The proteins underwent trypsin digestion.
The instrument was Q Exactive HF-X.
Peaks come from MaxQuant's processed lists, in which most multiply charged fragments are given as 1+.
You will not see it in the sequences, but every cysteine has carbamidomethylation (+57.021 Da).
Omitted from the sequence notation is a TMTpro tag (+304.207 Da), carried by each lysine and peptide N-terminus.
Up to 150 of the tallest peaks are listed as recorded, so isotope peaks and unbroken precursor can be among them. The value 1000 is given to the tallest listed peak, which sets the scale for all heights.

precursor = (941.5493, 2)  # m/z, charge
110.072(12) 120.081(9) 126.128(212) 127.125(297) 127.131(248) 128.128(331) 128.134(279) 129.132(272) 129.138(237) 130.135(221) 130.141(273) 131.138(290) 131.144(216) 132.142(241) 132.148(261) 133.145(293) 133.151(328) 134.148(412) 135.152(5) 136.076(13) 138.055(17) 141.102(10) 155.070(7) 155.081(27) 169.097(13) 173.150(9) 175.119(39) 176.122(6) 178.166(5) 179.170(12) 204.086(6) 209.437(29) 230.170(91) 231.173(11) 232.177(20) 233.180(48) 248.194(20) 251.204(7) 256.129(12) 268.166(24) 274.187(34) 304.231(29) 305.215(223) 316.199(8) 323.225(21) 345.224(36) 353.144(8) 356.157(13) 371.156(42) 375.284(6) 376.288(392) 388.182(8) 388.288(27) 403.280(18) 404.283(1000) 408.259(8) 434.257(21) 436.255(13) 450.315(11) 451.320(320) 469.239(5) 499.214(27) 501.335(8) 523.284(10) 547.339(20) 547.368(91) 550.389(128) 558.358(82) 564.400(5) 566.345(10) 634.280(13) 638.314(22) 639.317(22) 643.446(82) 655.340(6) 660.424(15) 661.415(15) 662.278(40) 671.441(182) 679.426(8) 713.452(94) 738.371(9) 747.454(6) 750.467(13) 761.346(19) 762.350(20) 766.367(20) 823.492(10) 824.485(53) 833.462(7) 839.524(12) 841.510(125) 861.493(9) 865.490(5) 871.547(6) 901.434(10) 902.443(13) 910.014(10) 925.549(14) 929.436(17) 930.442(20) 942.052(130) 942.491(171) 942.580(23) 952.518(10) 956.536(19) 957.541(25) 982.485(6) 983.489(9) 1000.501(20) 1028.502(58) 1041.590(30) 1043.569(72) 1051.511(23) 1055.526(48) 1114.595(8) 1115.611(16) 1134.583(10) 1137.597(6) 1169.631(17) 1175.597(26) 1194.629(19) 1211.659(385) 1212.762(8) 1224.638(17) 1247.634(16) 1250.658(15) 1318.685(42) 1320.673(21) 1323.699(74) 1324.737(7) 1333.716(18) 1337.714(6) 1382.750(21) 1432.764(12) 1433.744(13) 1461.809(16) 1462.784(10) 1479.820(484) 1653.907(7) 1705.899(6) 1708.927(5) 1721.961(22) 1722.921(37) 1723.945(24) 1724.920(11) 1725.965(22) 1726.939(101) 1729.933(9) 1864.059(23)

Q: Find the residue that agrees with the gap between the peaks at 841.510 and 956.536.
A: The match is aspartate (D): gap 115.026, residue mass 115.027.

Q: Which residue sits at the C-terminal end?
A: K = lysine.

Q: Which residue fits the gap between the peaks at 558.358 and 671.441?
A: The spacing of 113.083 matches leucine or isoleucine (L/I), whose residue mass is 113.084.

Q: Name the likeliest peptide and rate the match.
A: VPGLPASDQYVK
How sure: 0.99

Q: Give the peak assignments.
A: y1 = 451.320, y2 = 550.389, y3 = 713.452, y4 = 841.510, y5 = 956.536, y6 = 1043.569, y8 = 1211.659, y9 = 1324.737, b1 = 404.283, b2 = 501.335, b3 = 558.358, b4 = 671.441, b6 = 839.524, b8 = 1041.590, y4-NH3 = 824.485, y8-NH3 = 1194.629, a1 = 376.288, a4 = 643.446, PA-CO internal = 141.102, PG internal = 155.081, PA internal = 169.097, PAS internal = 256.129, PGL internal = 268.166, PASD internal = 371.156, PGLPA internal = 436.255, PASDQ internal = 499.214, PGLPAS internal = 523.284, PASDQY internal = 662.278, Y immonium = 136.076, cleaved tag = 305.215, reporter = 126.128, reporter = 127.125, reporter = 127.131, reporter = 128.128, reporter = 128.134, reporter = 129.132, reporter = 129.138, reporter = 130.135, reporter = 130.141, reporter = 131.138, reporter = 131.144, reporter = 132.142, reporter = 132.148, reporter = 133.145, reporter = 133.151, reporter = 134.148, reporter = 135.152

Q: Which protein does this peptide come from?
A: AP-3 complex subunit delta-1 (AP3D1, A0A9F2R2H3), residues 715 to 726.

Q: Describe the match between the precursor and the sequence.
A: Since the calculated m/z is 941.5501, the error works out to -0.9 ppm.